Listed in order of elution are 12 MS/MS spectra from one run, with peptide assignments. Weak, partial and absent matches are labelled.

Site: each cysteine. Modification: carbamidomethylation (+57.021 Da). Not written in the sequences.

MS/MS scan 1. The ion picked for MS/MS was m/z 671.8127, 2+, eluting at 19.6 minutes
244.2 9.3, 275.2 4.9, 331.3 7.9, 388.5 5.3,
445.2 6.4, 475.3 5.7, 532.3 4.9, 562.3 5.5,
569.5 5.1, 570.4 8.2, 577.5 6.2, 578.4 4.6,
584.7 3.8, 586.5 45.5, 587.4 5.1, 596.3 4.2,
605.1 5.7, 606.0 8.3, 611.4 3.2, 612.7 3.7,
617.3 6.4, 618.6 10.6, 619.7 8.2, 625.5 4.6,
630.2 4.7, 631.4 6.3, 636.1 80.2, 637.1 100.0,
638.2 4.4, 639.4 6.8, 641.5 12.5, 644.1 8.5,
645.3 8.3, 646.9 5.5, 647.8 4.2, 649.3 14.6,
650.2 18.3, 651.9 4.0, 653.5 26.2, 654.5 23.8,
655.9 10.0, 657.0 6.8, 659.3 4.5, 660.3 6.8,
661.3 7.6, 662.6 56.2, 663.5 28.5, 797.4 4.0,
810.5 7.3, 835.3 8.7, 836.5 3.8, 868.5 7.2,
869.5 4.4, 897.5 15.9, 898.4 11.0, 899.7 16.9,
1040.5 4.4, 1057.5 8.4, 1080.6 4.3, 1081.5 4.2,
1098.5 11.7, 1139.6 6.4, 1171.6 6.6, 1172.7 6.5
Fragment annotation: 244.2: y2, 331.3: y3, 388.5: y4, 445.2: b4, 475.3: y5, 532.3: b5, 562.3: y6, 586.5: y11²⁺, 636.1: y12²⁺, 661.3: b6-H2O, 662.6: parent-H2O²⁺, 810.5: y8, 897.5: y9, 898.4: y9 iso1, 1040.5: y10-NH3, 1057.5: y10, 1080.6: b11-H2O, 1098.5: b11, 1171.6: y11
Proposed peptide: AVNCSFTSSGSPK selected as M+1
ID confidence: almost certain, 99%
Close rivals: none close
Molecular formula: C55H88N16O21S | Calculated mass: 1340.6031 Da

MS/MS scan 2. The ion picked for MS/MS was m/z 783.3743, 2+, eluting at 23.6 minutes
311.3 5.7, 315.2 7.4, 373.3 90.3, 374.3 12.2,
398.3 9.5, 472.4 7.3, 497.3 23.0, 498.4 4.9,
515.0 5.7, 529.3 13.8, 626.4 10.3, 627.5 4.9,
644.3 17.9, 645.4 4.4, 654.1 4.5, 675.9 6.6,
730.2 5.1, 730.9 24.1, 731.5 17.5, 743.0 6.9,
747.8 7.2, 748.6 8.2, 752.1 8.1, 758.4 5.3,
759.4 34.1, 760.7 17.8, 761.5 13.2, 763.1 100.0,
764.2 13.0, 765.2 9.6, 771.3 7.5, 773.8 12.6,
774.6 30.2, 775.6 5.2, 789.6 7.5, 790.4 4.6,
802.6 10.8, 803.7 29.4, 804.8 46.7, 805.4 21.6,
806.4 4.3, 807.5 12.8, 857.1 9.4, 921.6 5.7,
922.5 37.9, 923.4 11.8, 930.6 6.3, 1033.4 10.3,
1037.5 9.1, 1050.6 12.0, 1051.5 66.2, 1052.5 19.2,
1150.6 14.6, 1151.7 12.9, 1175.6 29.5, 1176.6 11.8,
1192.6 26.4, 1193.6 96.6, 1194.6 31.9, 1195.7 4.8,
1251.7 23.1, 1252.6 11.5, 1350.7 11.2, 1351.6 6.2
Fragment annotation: 315.2: b3, 373.3: y3, 374.3: y3 iso1, 398.3: b4-H2O, 472.4: y4, 497.3: b5-H2O, 529.3: y5, 626.4: b6-H2O or y6-H2O, 644.3: y6 or b6, 675.9: y12²⁺, 730.9: y13-H2O²⁺, 759.4: y7, 774.6: parent-H2O²⁺, 807.5: b7, 922.5: y8, 923.4: y8 iso1, 1033.4: y9-H2O, 1037.5: b9, 1051.5: y9, 1052.5: y9 iso1, 1150.6: y10, 1151.7: y10 iso1, 1175.6: b11-H2O, 1176.6: b11-H2O iso1, 1193.6: b11, 1194.6: b11 iso1, 1251.7: y11, 1252.6: y11 iso1, 1350.7: y12, 1351.6: y12 iso1
Proposed peptide: SQVTVEYN(deam)DGVPTR
ID confidence: about even, 60%
Close rivals: none of these [about even, 40%]

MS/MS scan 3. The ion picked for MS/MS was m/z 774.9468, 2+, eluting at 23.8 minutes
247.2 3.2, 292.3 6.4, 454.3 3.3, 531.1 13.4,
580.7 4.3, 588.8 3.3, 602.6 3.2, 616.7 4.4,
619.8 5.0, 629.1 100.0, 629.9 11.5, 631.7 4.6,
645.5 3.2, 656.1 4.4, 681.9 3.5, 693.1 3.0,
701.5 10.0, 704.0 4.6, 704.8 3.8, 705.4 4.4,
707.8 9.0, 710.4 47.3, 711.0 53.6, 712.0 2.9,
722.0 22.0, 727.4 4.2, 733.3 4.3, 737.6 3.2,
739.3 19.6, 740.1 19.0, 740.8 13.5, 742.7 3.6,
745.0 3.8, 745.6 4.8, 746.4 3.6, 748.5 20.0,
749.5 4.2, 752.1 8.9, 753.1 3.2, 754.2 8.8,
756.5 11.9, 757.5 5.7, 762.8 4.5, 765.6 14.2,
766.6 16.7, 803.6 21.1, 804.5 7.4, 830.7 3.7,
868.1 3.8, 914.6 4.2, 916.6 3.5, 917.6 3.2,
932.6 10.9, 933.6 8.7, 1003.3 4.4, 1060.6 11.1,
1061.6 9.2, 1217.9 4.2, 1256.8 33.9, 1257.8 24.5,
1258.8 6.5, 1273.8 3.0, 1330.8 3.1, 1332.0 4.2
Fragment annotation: 292.3: b2, 531.1: y9²⁺, 629.1: y11²⁺, 701.5: b12²⁺ or y12-H2O²⁺, 710.4: y12²⁺, 727.4: b6-H2O, 745.6: b6, 765.6: parent-H2O²⁺, 803.6: y7, 804.5: y7 iso1, 914.6: y8-H2O, 932.6: y8, 1060.6: y9, 1061.6: y9 iso1, 1217.9: b10, 1256.8: y11, 1257.8: y11 iso1, 1330.8: b11
Proposed peptide: KYPVKEPFVELAK selected as M+1
ID confidence: almost certain, 99%
Close rivals: none close
Molecular formula: C75H118N16O19 | Calculated mass: 1546.8759 Da

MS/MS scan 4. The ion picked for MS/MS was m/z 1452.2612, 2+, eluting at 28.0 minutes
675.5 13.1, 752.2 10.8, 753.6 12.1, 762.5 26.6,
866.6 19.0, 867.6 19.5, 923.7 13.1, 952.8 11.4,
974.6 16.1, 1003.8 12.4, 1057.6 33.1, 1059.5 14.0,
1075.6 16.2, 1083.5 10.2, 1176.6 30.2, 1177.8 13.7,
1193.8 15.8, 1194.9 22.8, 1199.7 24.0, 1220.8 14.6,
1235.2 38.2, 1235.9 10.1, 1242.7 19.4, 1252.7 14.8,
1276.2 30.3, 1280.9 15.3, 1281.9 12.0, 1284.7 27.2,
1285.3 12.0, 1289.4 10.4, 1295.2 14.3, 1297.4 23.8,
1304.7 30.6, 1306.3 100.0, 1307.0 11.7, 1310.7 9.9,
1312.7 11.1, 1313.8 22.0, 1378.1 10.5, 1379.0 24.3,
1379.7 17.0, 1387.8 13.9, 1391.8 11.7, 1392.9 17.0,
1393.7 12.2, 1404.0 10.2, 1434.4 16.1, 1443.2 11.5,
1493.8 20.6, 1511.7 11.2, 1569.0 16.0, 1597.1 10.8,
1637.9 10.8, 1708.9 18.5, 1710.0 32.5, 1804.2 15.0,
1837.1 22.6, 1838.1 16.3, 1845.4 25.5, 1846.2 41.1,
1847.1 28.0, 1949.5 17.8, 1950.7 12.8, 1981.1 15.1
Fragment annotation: 675.5: y7, 753.6: b6, 762.5: y8, 866.6: b7, 974.6: y10, 1057.6: y11-H2O, 1075.6: y11, 1176.6: y12, 1194.9: b10, 1235.2: b24²⁺, 1306.3: y26²⁺, 1391.8: y15, 1392.9: b12-H2O, 1493.8: b13-H2O, 1511.7: b13, 1569.0: b14, 1637.9: b15-H2O, 1708.9: y18 or b16-H2O, 1710.0: b16-NH3
Proposed peptide: YKPVQHIAQQ(deam)SETGSATTVISGLAVGMK selected as M+1
ID confidence: about even, 45%
Close rivals: YKPVQHIAQ(deam)QSETGSATTVISGLAVGMK selected as M+1 [less likely, 30%]; YKPVQ(deam)HIAQQSETGSATTVISGLAVGMK selected as M+1 [less likely, 10%]; none of these [less likely, 15%]

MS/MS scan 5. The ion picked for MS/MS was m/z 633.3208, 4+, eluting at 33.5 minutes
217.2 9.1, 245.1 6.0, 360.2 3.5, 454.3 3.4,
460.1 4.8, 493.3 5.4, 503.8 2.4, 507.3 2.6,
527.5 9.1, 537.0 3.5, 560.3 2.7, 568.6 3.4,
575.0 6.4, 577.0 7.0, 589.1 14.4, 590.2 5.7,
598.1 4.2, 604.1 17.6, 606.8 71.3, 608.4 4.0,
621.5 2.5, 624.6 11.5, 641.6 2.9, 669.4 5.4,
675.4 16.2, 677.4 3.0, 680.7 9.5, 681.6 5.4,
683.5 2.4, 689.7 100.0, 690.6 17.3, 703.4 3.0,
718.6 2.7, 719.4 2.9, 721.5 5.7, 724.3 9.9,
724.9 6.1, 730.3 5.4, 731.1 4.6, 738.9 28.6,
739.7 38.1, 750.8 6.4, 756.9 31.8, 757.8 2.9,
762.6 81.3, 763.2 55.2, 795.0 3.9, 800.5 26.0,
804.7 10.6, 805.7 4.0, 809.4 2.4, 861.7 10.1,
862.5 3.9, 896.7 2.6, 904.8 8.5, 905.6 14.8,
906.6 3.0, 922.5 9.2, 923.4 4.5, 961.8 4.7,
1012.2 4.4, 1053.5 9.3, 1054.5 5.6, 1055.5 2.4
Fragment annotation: 217.2: a2, 245.1: b2, 360.2: b3, 507.3: b4, 527.5: y5, 589.1: y12²⁺, 675.4: y20³⁺, 677.4: b12²⁺, 683.5: y7, 689.7: y14²⁺, 703.4: b6-H2O, 721.5: b6, 724.3: y21³⁺, 738.9: y15²⁺, 762.6: b14²⁺ or y22³⁺, 800.5: y23³⁺, 804.7: y16²⁺, 861.7: y17²⁺, 904.8: y18²⁺, 922.5: b8, 923.4: b8 iso1, 961.8: y19²⁺, 1012.2: y20²⁺, 1053.5: b9, 1054.5: b9 iso1
Proposed peptide: MIDFTLSNMVNSGISHVGVVGSHK selected as M+1
ID confidence: almost certain, 99%
Close rivals: none close
Molecular formula: C109H177N31O34S2 | Calculated mass: 2528.2516 Da

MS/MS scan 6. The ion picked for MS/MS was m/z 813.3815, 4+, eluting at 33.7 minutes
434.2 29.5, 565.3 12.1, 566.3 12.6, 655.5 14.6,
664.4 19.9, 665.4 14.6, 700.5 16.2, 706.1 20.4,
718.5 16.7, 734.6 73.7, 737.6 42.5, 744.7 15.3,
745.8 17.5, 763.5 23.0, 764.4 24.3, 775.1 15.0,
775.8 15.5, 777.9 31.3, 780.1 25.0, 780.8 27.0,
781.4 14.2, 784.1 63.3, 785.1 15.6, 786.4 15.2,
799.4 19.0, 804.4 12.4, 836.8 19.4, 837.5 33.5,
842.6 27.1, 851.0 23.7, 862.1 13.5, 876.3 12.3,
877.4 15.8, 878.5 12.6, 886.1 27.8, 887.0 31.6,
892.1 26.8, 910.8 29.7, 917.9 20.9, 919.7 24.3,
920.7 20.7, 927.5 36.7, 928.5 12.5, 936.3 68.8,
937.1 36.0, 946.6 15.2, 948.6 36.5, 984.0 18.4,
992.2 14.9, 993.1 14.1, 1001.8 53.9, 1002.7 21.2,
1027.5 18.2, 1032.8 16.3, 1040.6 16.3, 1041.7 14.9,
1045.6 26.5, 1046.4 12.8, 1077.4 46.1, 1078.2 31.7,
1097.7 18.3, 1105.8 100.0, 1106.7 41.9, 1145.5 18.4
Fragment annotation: 655.5: y11²⁺, 700.5: b7, 734.6: y13²⁺, 737.6: y21³⁺, 764.4: b16²⁺, 781.4: b8-H2O, 784.1: b17-H2O²⁺ or y14²⁺, 799.4: b8, 842.6: b18²⁺, 862.1: y16²⁺, 892.1: b19²⁺, 919.7: y17²⁺, 927.5: b10, 928.5: b10 iso1, 984.0: y18²⁺, 1040.6: b11, 1077.4: y20²⁺, 1097.7: b12, 1105.8: y21²⁺
Proposed peptide: GLSLEAEVGAIGGEEDGVVGTGEFADPEECKK selected as M+1
ID confidence: highly likely, 90%
Close rivals: none close
Molecular formula: C137H217N35O54S | Calculated mass: 3248.5031 Da

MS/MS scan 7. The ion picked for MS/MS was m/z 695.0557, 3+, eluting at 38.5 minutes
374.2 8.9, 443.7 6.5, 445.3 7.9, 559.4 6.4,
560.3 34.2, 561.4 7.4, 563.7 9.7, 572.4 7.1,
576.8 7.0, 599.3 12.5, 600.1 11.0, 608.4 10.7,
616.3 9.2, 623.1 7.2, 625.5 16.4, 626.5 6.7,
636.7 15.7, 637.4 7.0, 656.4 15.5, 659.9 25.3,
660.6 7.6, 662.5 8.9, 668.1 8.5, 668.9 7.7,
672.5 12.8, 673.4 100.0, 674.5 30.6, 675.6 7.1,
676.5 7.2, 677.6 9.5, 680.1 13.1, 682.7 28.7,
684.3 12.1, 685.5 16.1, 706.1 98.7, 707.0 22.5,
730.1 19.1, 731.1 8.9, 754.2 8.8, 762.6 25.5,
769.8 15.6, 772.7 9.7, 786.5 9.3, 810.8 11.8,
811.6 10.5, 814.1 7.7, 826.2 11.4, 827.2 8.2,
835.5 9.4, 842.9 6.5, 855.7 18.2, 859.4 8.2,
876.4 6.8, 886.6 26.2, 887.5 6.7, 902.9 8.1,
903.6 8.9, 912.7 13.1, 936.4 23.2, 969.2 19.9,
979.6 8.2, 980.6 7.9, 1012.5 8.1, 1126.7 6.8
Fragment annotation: 374.2: y3, 443.7: y8²⁺, 445.3: y4, 560.3: y5, 561.4: y5 iso1, 599.3: b13²⁺, 608.4: b7-NH3, 625.5: b7, 626.5: b7 iso1, 656.4: b14²⁺ or y6-NH3, 673.4: y6, 674.5: y6 iso1, 706.1: b15²⁺, 730.1: y14²⁺, 762.6: b16²⁺, 772.7: y7, 835.5: b9, 855.7: b18²⁺, 886.6: y8, 887.5: y8 iso1, 903.6: b19-H2O²⁺, 912.7: b19²⁺, 936.4: y19²⁺, 969.2: b20²⁺, 979.6: b11, 1126.7: b12
Proposed peptide: VLGGLNAPISGFANVLN(deam)ANLK
ID confidence: highly likely, 90%
Close rivals: none close
Molecular formula: C94H155N25O28 | Calculated mass: 2082.1473 Da

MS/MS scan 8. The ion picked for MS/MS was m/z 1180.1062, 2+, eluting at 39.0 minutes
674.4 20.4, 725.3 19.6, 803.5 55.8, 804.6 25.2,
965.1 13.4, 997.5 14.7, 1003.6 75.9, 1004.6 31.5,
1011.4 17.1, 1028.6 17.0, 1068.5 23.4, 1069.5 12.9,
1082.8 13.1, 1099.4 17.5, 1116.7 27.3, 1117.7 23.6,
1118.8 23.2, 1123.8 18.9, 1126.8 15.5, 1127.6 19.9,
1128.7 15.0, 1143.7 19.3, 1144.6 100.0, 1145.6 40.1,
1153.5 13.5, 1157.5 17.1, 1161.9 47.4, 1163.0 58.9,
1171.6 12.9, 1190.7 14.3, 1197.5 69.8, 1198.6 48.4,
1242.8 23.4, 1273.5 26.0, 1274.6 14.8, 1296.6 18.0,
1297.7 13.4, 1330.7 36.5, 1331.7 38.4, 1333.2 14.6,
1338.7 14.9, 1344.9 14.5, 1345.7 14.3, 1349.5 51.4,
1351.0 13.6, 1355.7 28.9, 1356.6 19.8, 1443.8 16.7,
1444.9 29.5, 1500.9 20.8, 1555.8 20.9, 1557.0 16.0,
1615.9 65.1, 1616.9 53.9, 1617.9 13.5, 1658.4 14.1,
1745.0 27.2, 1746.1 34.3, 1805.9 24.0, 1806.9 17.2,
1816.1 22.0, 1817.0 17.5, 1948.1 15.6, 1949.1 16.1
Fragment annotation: 674.4: y6, 725.3: b7-H2O, 803.5: y7, 804.6: y7 iso1, 965.1: y18²⁺, 1003.6: y9, 1004.6: y9 iso1, 1028.6: b10, 1116.7: y10, 1117.7: y10 iso1, 1330.7: y12, 1338.7: b13-NH3, 1355.7: b13, 1356.6: b13 iso1, 1443.8: y13, 1500.9: y14, 1555.8: b15, 1557.0: b15 iso1, 1615.9: y15, 1616.9: y15 iso1, 1745.0: y16, 1746.1: y16 iso1, 1816.1: y17, 1817.0: y17 iso1
Proposed peptide: SNEVLAEN(deam)GIDVISIEASELVR selected as M+1
ID confidence: more likely than not, 65%
Close rivals: none of these [less likely, 35%]

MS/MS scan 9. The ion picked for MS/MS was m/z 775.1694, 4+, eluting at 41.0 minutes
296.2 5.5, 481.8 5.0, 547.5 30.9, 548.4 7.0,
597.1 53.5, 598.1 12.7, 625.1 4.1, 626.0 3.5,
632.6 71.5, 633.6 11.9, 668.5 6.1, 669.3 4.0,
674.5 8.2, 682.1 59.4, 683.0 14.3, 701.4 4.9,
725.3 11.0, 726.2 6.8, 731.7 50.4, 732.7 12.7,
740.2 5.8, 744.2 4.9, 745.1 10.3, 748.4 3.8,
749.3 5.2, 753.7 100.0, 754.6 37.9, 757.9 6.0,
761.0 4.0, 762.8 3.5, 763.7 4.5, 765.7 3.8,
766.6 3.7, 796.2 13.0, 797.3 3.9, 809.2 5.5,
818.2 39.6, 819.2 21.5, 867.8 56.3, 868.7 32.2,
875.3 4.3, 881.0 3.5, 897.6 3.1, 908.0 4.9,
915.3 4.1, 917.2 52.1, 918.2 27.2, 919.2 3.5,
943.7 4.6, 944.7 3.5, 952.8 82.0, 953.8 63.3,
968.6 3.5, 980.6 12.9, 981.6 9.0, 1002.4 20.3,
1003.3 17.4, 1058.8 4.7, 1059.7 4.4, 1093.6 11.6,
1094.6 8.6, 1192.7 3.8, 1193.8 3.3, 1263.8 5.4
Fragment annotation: 296.2: b3, 547.5: b11²⁺, 597.1: b12²⁺, 682.1: b14²⁺, 725.3: y13²⁺, 731.7: b15²⁺, 796.2: b16²⁺, 818.2: y15²⁺, 867.8: y16²⁺, 875.3: b18²⁺, 917.2: y17²⁺, 952.8: y18²⁺, 980.6: b10, 981.6: b10 iso1, 1002.4: y19²⁺, 1093.6: b11, 1094.6: b11 iso1, 1192.7: b12, 1193.8: b12 iso1, 1263.8: b13
Proposed peptide: VPVPTGSLTQLVAVVEGTVTAEQVN(deam)EAMKK selected as M+1
ID confidence: about even, 60%
Close rivals: VPVPTGSLTQLVAVVEGTVTAEQ(deam)VNEAMKK selected as M+1 [less likely, 25%]

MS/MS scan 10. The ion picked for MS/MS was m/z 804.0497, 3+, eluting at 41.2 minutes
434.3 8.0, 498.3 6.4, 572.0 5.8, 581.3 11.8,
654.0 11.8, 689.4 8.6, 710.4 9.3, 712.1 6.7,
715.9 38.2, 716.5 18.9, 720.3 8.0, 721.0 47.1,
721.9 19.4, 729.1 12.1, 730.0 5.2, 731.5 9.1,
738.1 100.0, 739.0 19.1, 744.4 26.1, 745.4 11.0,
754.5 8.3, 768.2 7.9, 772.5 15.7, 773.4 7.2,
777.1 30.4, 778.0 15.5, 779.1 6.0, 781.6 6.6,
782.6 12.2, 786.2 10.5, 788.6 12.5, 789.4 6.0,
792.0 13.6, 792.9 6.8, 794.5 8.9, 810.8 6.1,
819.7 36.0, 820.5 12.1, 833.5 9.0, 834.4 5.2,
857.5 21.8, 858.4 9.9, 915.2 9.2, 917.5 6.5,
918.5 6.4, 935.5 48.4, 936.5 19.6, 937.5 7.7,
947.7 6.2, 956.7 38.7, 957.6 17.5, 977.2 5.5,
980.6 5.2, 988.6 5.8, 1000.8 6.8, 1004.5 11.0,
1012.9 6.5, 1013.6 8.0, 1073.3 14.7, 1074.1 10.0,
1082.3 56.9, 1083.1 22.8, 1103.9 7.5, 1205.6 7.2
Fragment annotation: 434.3: y4, 581.3: y5, 689.4: y12²⁺, 729.1: y13-H2O²⁺, 738.1: y13²⁺, 744.4: y6, 745.4: y6 iso1, 772.5: b7, 773.4: b7 iso1, 777.1: b14²⁺, 819.7: y14²⁺, 833.5: b15²⁺, 857.5: y7, 858.4: y7 iso1, 915.2: b16²⁺, 917.5: b8-H2O, 935.5: b8, 936.5: b8 iso1, 977.2: y17²⁺, 988.6: b17²⁺, 1004.5: y8, 1073.3: y19-H2O²⁺, 1082.3: y19²⁺, 1205.6: y10
Proposed peptide: DMPLDSLYPTASNFIYFETGK selected as M+1
ID confidence: almost certain, 99%
Close rivals: none close
Molecular formula: C111H161N23O35S | Calculated mass: 2408.1246 Da

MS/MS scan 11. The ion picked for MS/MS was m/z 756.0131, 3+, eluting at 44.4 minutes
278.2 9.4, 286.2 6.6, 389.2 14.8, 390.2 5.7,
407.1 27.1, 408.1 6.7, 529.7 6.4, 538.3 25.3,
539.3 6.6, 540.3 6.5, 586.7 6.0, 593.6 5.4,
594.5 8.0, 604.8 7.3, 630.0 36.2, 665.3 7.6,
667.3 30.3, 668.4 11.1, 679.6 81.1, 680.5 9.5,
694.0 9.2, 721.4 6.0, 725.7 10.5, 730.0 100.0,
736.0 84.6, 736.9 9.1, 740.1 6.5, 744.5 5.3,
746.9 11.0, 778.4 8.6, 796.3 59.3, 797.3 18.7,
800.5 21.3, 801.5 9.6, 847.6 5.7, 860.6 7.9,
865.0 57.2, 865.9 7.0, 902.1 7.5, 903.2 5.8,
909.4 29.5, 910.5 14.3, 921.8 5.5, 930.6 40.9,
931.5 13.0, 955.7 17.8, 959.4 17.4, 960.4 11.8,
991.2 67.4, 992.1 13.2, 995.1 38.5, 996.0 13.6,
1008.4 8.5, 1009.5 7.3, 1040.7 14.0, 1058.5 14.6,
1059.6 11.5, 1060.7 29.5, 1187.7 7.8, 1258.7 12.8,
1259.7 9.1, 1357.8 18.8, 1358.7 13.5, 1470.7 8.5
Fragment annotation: 278.2: y2, 286.2: b3, 389.2: y3-H2O, 407.1: y3, 408.1: y3 iso1, 529.7: b10²⁺, 538.3: y4, 539.3: y4 iso1, 594.5: b11²⁺, 604.8: y10²⁺, 630.0: b12²⁺, 667.3: y5, 668.4: y5 iso1, 679.6: b13²⁺, 736.0: b14²⁺, 778.4: y6-H2O, 796.3: y6, 797.3: y6 iso1, 800.5: b15²⁺, 860.6: b8, 865.0: b16²⁺, 909.4: y7, 910.5: y7 iso1, 930.6: b17²⁺, 955.7: y16²⁺, 959.4: b9, 960.4: b9 iso1, 991.2: y17²⁺, 995.1: b18²⁺, 1008.4: y8, 1040.7: y18²⁺, 1058.5: b10, 1059.6: b10 iso1, 1060.7: b19²⁺, 1187.7: b11, 1258.7: b12, 1259.7: b12 iso1, 1357.8: b13, 1358.7: b13 iso1, 1470.7: b14
Proposed peptide: DAVADCDLVVEAVLEQ(deam)MEMK
ID confidence: almost certain, 99%
Close rivals: none close
Molecular formula: C94H156N22O36S3 | Calculated mass: 2265.0215 Da

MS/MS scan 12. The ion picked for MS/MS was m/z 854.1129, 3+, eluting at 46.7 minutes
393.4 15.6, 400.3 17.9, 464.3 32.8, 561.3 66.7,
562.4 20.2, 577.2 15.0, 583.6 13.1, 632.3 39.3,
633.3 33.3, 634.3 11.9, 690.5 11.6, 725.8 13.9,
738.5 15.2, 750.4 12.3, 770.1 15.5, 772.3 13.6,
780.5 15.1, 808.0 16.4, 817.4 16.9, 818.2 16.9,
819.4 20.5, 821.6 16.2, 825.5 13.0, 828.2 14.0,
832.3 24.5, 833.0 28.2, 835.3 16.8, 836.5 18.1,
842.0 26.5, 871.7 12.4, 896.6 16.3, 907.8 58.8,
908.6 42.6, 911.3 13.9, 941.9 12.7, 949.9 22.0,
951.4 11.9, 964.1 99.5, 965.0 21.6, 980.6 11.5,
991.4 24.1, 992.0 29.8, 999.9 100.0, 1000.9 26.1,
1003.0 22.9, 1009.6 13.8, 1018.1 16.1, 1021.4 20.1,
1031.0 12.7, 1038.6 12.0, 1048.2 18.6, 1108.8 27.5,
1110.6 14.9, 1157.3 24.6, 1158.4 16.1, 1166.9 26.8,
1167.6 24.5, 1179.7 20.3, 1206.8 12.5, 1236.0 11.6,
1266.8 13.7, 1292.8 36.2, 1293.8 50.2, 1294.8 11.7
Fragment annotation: 393.4: y3, 464.3: y4, 577.2: y5, 690.5: y12²⁺ or y6-H2O, 725.8: y13²⁺, 750.4: b7-NH3, 819.4: y7-NH3, 832.3: y15²⁺, 836.5: y7, 896.6: b8 or y16²⁺, 951.4: y8, 1009.6: b9, 1038.6: y9, 1048.2: b19²⁺, 1108.8: b10 or y20²⁺, 1157.3: b21²⁺, 1166.9: y21²⁺, 1179.7: b11, 1266.8: y11, 1292.8: b12
Proposed peptide: LLDTNPLEIVAIDLSDQMLAM(ox)AR selected as M+2
ID confidence: highly likely, 95%
Close rivals: none close
Molecular formula: C110H188N28O37S2 | Calculated mass: 2557.3132 Da

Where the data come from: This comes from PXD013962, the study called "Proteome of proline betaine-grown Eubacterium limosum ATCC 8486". Sample origin: Eubacterium limosum. Recorded for this sample: strain: ATCC 8486; material: cells; medium: defined medium with 50 mM proline betaine; treatment: growth substrate proline betaine. Protease used: trypsin. MS/MS acquired on Orbitrap Fusion. Fragment m/z values are accurate only to about 0.5.